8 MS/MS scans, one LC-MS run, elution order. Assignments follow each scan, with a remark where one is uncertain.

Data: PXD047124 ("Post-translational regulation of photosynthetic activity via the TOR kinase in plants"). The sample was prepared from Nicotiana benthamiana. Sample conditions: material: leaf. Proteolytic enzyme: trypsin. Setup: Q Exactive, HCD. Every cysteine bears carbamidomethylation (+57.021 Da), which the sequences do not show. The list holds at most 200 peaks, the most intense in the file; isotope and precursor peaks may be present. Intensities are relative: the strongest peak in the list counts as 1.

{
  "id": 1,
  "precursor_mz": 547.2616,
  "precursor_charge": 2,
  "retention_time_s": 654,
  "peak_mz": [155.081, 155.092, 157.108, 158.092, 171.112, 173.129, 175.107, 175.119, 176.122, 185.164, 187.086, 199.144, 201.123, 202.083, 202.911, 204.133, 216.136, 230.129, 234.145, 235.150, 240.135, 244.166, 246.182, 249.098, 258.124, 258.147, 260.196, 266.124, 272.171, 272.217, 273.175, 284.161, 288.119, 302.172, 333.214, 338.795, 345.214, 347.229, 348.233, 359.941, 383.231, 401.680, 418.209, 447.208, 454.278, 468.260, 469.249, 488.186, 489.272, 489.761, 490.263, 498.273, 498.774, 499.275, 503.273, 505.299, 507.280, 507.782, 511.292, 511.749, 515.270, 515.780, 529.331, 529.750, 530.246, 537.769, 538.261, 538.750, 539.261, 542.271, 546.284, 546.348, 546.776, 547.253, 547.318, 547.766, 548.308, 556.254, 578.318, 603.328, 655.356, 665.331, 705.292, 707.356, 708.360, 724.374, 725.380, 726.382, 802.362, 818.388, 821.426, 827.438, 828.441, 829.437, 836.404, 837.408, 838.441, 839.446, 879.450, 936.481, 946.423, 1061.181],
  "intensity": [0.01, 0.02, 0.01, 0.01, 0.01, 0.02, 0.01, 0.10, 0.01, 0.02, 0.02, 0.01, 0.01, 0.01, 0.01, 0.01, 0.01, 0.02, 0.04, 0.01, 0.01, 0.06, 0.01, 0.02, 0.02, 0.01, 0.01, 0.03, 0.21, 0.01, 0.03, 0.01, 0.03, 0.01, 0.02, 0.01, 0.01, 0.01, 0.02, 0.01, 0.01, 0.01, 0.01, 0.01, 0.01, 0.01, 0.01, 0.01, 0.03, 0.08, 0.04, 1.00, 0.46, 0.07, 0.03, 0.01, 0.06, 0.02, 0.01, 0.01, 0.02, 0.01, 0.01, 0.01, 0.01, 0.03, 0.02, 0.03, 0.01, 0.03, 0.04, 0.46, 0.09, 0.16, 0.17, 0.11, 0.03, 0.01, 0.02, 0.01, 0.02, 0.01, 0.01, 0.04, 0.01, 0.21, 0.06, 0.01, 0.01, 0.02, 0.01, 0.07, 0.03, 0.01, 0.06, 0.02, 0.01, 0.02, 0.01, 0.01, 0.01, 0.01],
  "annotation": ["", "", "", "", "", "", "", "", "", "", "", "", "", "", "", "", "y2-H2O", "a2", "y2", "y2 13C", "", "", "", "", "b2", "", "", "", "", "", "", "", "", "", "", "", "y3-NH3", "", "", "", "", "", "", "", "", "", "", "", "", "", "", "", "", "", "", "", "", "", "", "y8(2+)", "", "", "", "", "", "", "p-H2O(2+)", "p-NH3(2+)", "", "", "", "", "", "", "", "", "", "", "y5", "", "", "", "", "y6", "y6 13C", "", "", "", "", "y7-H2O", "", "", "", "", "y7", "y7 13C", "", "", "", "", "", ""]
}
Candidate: AWEESEKSK
Posterior probability: 0.65

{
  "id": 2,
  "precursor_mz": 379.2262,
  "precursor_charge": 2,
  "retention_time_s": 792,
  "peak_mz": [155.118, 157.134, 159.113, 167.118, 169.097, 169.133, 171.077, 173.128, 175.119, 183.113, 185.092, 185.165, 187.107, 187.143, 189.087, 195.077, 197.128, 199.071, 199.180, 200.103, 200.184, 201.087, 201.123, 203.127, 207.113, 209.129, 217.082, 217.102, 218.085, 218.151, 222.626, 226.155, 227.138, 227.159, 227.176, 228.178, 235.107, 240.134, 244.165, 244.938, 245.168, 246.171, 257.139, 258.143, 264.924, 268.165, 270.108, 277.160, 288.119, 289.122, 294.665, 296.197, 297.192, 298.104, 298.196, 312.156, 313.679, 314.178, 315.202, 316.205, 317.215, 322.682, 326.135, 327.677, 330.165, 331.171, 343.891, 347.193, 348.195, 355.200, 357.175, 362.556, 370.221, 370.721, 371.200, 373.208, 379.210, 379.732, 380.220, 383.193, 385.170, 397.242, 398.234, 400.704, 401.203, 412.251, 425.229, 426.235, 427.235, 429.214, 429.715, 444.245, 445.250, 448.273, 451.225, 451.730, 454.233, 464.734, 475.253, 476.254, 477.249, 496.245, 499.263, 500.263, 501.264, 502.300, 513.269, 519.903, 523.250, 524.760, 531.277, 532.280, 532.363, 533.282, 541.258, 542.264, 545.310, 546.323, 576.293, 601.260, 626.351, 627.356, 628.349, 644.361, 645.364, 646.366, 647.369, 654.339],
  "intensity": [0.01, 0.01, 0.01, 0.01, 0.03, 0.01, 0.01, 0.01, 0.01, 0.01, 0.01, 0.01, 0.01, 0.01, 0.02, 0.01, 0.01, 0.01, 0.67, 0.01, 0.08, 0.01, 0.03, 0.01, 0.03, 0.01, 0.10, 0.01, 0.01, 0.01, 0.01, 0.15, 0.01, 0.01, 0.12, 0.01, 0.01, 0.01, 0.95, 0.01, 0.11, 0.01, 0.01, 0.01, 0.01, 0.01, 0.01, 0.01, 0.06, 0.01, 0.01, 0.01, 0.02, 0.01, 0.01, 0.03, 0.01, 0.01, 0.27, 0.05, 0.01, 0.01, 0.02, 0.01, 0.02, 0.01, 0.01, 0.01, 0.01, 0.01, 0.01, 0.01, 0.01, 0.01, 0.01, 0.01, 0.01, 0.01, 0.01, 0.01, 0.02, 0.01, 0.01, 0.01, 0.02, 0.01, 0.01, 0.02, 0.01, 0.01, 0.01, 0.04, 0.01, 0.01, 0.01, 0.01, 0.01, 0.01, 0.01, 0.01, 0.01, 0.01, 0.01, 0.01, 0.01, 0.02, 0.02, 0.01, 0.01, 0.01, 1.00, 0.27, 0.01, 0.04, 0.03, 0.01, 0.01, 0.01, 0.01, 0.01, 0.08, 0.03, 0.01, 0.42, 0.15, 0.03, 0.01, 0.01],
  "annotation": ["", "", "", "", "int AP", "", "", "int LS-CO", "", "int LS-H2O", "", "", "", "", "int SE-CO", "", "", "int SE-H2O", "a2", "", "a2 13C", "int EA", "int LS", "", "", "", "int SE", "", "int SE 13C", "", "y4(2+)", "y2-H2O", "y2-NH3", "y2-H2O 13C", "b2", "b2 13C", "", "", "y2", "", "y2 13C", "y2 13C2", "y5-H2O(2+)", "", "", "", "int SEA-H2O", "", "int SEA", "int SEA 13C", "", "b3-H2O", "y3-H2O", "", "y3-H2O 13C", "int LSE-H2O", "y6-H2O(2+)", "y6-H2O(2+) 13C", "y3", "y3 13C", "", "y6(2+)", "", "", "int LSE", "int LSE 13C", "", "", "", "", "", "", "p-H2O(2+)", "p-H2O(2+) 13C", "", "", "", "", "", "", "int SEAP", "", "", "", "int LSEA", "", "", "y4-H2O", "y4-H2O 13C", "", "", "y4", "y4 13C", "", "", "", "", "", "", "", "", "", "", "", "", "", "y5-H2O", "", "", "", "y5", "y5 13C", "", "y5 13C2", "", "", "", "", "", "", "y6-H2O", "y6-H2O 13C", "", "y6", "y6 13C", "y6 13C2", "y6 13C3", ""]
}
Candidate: LLSEAPK
Posterior probability: 0.95

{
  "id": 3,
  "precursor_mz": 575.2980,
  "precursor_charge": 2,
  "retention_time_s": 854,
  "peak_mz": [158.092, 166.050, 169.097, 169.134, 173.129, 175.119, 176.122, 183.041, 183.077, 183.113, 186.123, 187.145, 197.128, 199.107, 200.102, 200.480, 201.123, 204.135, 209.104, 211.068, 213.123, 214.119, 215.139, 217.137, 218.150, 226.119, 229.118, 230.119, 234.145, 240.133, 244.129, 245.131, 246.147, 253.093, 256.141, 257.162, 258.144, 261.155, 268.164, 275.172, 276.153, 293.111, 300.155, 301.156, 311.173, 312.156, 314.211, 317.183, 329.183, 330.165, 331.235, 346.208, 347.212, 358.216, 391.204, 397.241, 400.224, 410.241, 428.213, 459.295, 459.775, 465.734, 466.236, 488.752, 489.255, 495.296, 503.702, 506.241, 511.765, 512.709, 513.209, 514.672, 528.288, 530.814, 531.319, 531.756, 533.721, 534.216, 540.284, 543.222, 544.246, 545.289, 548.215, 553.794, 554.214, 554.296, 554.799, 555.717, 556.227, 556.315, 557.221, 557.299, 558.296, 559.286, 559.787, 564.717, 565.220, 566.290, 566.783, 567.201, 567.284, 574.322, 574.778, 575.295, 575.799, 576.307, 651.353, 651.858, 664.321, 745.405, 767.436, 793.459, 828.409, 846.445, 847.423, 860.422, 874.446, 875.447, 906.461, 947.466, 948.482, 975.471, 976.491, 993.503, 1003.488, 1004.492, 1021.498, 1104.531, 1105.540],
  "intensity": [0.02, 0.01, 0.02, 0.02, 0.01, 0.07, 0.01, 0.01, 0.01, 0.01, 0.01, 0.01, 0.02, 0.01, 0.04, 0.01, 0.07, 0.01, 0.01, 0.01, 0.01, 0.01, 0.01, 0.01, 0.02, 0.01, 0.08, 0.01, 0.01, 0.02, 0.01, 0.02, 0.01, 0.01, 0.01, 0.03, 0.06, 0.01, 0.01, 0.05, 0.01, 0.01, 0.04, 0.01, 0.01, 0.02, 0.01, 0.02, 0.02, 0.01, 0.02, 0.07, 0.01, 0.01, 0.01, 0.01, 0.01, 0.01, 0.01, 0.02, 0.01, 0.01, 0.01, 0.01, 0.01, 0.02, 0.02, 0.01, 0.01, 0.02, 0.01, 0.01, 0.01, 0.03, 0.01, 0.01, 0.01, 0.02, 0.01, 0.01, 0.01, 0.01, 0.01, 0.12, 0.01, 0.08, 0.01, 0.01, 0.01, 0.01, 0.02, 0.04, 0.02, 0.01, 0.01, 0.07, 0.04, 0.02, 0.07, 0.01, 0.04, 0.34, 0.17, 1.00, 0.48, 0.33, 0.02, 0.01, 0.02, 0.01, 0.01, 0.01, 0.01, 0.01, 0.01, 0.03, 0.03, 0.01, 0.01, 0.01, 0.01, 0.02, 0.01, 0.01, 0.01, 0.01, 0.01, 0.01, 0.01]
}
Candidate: no confident match

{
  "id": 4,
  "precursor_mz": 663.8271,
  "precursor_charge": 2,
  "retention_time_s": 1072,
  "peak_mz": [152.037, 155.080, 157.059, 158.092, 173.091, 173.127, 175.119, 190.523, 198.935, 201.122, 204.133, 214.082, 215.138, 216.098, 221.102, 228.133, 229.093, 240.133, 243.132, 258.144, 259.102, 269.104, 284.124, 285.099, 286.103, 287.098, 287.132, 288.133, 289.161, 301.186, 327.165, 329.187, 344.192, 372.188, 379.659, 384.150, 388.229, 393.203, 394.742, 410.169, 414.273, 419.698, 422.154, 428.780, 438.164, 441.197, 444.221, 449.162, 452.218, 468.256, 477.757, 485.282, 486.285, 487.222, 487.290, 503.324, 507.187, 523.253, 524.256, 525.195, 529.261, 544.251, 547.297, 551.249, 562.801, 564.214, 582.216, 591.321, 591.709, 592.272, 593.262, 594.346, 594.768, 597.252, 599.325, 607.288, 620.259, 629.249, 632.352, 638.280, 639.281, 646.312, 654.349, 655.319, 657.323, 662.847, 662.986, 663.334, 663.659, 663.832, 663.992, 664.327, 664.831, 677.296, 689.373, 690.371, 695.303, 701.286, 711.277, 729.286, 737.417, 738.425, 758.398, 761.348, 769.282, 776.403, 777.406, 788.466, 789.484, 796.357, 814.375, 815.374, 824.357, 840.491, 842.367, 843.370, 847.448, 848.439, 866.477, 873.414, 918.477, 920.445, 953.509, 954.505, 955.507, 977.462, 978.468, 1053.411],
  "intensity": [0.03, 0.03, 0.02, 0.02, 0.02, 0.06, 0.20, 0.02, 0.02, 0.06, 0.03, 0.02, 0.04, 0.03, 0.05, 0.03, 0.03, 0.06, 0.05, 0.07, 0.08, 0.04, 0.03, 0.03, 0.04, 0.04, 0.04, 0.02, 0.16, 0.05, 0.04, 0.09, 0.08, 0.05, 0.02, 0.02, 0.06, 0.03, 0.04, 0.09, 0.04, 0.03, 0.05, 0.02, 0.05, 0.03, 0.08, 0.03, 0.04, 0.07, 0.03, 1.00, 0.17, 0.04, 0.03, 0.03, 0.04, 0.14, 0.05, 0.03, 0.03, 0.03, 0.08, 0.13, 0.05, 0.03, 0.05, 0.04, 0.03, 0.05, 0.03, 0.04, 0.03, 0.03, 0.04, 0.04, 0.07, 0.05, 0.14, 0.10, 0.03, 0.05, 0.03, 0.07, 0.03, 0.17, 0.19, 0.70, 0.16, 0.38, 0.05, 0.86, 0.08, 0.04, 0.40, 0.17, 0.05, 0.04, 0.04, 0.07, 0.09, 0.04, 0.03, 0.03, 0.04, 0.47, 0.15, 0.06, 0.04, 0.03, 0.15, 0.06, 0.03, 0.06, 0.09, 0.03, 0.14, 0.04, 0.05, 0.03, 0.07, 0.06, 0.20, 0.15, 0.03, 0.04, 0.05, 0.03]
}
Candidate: not identified

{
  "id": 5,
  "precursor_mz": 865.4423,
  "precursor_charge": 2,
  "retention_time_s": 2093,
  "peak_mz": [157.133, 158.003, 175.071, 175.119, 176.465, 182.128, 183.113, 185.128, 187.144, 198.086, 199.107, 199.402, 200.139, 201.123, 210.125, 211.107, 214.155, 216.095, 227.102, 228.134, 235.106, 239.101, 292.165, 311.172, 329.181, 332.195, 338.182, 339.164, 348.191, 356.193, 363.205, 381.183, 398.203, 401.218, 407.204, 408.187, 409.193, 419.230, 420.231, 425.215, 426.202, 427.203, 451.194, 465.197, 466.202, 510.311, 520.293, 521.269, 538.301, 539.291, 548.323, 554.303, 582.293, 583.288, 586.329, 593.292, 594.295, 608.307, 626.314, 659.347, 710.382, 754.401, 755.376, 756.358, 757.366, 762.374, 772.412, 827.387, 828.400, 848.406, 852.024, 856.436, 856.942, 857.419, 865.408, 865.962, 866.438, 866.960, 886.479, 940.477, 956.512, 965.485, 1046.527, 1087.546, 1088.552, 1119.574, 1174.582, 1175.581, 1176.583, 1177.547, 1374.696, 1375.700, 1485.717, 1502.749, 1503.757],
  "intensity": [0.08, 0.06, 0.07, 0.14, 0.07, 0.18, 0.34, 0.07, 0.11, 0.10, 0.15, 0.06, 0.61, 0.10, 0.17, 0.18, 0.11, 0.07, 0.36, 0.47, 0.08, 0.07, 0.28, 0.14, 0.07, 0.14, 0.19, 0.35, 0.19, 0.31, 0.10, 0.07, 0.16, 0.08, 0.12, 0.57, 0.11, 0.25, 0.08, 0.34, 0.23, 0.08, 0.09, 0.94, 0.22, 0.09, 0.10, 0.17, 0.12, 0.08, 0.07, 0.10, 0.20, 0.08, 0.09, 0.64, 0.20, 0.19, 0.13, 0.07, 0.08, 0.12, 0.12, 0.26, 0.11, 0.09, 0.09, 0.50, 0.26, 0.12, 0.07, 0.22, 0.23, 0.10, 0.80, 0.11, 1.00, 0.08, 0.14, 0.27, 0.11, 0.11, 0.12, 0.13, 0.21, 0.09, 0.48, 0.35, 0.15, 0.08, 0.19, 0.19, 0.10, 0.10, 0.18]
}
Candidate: no reliable match

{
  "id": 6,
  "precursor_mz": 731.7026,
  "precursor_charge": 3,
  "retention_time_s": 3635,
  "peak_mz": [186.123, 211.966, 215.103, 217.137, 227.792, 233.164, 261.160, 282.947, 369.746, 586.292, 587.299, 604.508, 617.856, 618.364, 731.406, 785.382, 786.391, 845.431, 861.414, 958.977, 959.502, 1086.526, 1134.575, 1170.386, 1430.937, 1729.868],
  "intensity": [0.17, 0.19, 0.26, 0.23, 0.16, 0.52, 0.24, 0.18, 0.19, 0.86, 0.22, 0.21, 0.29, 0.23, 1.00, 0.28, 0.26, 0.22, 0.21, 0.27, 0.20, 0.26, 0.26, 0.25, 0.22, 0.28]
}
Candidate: no confident match

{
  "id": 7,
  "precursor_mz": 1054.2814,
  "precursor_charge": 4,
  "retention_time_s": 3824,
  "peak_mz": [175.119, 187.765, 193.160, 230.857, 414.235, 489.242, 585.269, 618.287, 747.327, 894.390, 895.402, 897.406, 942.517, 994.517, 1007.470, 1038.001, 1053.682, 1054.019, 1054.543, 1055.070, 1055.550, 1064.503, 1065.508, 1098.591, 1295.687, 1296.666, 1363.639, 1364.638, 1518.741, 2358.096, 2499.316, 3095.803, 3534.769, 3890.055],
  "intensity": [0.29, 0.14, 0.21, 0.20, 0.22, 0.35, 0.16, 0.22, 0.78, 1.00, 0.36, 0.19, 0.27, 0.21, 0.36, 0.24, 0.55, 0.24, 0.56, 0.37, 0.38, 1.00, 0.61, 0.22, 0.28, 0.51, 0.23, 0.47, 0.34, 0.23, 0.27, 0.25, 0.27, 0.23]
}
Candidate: no peptide assigned

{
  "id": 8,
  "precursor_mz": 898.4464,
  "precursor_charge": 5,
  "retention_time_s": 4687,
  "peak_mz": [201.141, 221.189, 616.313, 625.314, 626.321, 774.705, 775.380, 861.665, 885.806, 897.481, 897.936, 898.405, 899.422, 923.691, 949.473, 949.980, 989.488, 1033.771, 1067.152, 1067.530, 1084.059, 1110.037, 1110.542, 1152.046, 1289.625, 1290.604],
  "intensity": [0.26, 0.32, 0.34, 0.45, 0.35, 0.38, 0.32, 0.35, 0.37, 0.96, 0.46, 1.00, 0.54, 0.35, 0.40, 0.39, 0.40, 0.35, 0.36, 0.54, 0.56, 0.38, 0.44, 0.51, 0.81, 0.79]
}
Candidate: unidentified